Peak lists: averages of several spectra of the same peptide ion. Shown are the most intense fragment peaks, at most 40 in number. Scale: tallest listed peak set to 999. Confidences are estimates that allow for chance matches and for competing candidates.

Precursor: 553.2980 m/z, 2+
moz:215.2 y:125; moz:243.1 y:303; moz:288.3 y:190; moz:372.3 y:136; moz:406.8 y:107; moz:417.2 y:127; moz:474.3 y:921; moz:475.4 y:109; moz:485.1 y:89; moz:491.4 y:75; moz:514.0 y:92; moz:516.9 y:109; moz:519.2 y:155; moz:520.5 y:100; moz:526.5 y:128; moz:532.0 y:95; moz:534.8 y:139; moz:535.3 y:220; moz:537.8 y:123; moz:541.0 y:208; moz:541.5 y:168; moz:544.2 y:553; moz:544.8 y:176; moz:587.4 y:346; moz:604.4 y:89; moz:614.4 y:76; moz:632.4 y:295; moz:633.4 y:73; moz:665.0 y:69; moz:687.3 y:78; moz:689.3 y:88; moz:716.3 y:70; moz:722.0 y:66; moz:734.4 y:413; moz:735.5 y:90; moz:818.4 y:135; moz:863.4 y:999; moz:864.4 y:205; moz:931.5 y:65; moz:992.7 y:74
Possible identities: {"LEEFLGELR": "firm"}
Formula: C50H80N12O16
Matched intensity: 73%
Cleavages seen: 8 of 8
From protein: Protein hir1 (hip1, P87314)
Protein's organism: Schizosaccharomyces pombe
Peak labels: {"288.3": "y2", "417.2": "y3", "474.3": "y4", "587.4": "y5", "734.4": "y6", "863.4": "y7", "992.7": "y8", "243.1": "b2", "372.3": "b3", "519.2": "b4", "632.4": "b5", "689.3": "b6", "818.4": "b7", "931.5": "b8", "716.3": "y6-H2O", "614.4": "b5-H2O", "215.2": "a2", "491.4": "a4", "544.2": "prec-H2O 2+", "475.4": "y4 13C", "633.4": "b5 13C", "735.5": "y6 13C", "864.4": "y7 13C"}

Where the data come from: Sample from Schizosaccharomyces pombe. Fragmentation method: CID. Fragment tolerance: 0.5 m/z.